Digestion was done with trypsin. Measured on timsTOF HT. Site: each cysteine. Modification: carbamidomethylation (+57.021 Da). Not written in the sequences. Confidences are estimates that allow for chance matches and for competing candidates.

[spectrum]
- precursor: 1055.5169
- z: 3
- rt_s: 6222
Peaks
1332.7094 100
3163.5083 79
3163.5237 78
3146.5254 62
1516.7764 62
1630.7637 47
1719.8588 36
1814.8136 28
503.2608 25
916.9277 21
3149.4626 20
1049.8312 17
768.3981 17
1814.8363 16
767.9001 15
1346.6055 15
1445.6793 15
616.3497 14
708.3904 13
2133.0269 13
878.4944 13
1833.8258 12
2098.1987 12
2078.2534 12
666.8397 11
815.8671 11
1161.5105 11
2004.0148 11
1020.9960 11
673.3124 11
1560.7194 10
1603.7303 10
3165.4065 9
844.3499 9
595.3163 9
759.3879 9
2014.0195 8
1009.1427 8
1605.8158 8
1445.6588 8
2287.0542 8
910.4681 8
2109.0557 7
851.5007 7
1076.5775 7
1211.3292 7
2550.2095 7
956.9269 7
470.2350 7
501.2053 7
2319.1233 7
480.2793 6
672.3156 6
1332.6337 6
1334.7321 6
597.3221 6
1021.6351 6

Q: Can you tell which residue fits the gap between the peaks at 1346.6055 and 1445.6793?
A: The separation is 99.0738, consistent with valine (V) at residue mass 99.0684.

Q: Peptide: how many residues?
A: Number of residues: 28.

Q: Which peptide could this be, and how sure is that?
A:
1) FGNAIIDDWEGQVNAW(+15.99)PLDEGLIDYVAK 90%

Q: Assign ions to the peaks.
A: 480.2793 [y(4)] | 595.3163 [y(5)] | 708.3904 [y(6)] | 878.4944 [y(8)] | 1332.7094 [y(12)] | 767.9001 [y(13)²⁺] | 1605.8158 [y(14)] | 1719.8588 [y(15)] | 2004.0148 [y(18)] | 2133.0269 [y(19)] | 2319.1233 [y(20)] | 503.2608 [b(5)] | 616.3497 [b(6)] | 1161.5105 [b(10)] | 1346.6055 [b(12)] | 1445.6793 [b(13)] | 1630.7637 [b(15)] | 2287.0542 [b(20)] | 1516.7764 [y(13)-H2O] | 759.3879 [y(13)-NH3²⁺] | 1814.8136 [b(16)-H2O] | 1049.8312 [precursor-NH3³⁺] | 768.3981 [y(13)²⁺ M+1]

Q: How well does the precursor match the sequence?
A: Referenced to the computed m/z of 1055.5119, the error is +4.7 ppm.

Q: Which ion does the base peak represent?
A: mz=1332.7094; ion=y(12); description=the last 12 residues (PLDEGLIDYVAK), charge 1+